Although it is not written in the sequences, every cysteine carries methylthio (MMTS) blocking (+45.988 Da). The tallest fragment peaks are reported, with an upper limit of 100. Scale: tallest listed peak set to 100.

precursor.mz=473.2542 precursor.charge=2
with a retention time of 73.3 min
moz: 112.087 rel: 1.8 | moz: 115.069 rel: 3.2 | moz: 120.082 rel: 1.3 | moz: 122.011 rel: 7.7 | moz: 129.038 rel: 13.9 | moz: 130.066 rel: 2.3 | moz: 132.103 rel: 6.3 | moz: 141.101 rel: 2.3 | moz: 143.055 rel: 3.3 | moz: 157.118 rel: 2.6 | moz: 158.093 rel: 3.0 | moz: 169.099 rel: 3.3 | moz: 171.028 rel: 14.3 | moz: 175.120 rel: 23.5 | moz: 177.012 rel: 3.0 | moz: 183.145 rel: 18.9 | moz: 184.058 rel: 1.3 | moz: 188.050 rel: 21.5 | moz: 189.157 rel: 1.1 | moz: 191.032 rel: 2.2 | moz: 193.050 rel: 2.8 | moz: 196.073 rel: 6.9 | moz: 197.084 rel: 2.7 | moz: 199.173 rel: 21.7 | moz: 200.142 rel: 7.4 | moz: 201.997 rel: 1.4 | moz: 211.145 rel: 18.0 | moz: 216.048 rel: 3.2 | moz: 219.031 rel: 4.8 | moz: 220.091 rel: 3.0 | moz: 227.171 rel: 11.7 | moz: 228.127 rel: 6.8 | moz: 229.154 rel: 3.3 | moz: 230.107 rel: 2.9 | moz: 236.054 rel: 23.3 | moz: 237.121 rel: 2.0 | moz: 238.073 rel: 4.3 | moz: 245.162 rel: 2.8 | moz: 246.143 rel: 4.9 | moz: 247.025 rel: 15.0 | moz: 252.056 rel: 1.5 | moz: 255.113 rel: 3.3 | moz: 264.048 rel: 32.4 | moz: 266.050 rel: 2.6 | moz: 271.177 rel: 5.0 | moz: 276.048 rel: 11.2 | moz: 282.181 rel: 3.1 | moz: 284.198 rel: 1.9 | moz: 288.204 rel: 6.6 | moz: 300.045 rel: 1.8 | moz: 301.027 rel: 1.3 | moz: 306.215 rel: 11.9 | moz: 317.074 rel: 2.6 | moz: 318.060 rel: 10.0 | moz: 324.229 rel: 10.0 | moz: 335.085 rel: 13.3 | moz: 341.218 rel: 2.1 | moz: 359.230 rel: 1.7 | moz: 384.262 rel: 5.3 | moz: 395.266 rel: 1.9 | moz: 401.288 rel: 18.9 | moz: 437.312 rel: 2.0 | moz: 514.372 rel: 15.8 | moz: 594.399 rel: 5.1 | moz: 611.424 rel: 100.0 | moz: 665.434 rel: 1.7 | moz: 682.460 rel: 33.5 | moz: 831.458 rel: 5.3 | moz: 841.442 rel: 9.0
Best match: NCAPIILR
Probability correct: 99%
Mods: only the fixed ones
Molecular formula: C40H72N12O10S2
Monoisotopic mass: 944.4936 Da
Mass error: +0.3 ppm
Backbone bonds with an ion: 7 of 7
Labelled peaks: y(5) 611.424 | y(6) 682.460 | b(2) 264.048 | y(1) 175.120 | a(2) 236.054 | y(3) 401.288 | int PI 211.145 | y(4) 514.372 | b(3) 335.085 | y(5)++ 306.215 | int PII 324.229 | b(3)-NH3 318.060 | y(2) 288.204 | y(3)-NH3 384.262 | y(7) 831.458 | y(5)-NH3 594.399 | y(2)-NH3 271.177 | int AP 169.099 | int API 282.181 | y(1)-NH3 158.093 | b(3)-H2O 317.074 | int AP-CO 141.101 | int PIIL 437.312 | int APII 395.266 | immonium R-NH3 112.087 | y(6)-NH3 665.434

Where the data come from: The sample was prepared from Solanum tuberosum. Conditions of this sample: material: tuber tissue. Digestion enzyme: trypsin. MS instrument: Q Exactive.